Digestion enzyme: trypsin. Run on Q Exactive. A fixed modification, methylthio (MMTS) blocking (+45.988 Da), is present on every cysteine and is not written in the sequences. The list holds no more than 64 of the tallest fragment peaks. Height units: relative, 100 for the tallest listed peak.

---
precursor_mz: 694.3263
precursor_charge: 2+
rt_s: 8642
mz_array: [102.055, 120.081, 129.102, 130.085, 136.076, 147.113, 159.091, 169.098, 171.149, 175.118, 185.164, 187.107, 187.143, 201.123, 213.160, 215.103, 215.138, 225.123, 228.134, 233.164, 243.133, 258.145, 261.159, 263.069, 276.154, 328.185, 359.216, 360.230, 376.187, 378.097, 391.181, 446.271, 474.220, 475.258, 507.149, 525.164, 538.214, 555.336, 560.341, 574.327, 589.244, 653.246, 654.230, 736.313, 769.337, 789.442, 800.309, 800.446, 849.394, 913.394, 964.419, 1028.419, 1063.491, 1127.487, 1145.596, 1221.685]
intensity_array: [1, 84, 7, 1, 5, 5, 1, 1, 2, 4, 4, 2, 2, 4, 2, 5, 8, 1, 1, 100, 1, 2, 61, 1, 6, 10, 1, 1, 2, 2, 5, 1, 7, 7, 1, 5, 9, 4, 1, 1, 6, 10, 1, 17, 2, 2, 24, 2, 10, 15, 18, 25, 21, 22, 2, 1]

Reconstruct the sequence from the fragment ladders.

The precursor m/z of 694.3263 at charge 2+ translates to a neutral mass of 1386.638 Da.

y series | from C-terminus | start H2O + H+ (19.018):
y1 147.113: +128.095 = K
y2 276.154: +129.041 = E
y3 391.181: +115.027 = D
y4 538.214: +147.033 = M(+15.99)
y5 653.246: +115.032 = D
y6 800.309: +147.063 = F
y7 913.394: +113.085 = L/I
y8 1028.419: +115.025 = D
y9 1127.487: +99.068 = V
Spacing between the final y ion and MH+: 260.16 = a gap that may be F + L/I (this step gives no order)

The b series goes from the N-terminus, and its starting value is a proton (1.007):
b2 261.159: +260.152 = a gap that may be F + L/I (this step gives no order)
b3 360.230: +99.071 = V
b4 475.258: +115.028 = D

From these steps alone: (260.152 Da)VDLFDM[Oxidation]DEK. L = Leu or Ile.

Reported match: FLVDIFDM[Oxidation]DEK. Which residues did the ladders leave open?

260.152: FL, 260.152 by calculation
Its calculated mass is 1386.638 Da, and the precursor gives 1386.638.

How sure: secure
Assignments:
y1 147.113
y2 276.154
y3 391.181
y4 538.214
y5 653.246
y6 800.309
y7 913.394
y8 1028.419
y9 1127.487
b2 261.159
b3 360.230
b4 475.258
y1-H2O 129.102
y1-NH3 130.085
y2-H2O 258.145
y4-CH4SO 474.220
y5-CH4SO 589.244
y6-CH4SO 736.313
y7-CH4SO 849.394
y8-CH4SO 964.419
y9-CH4SO 1063.491
a2 233.164
internal LV-CO 185.164
internal VD-CO 187.107
internal LV 213.160
internal VD 215.103
internal DM[Oxidation] 263.069
internal LVD 328.185
internal DIF 376.187
internal DM[Oxidation]D 378.097
internal FDM[Oxidation]D 525.164
immonium E 102.055
immonium F 120.081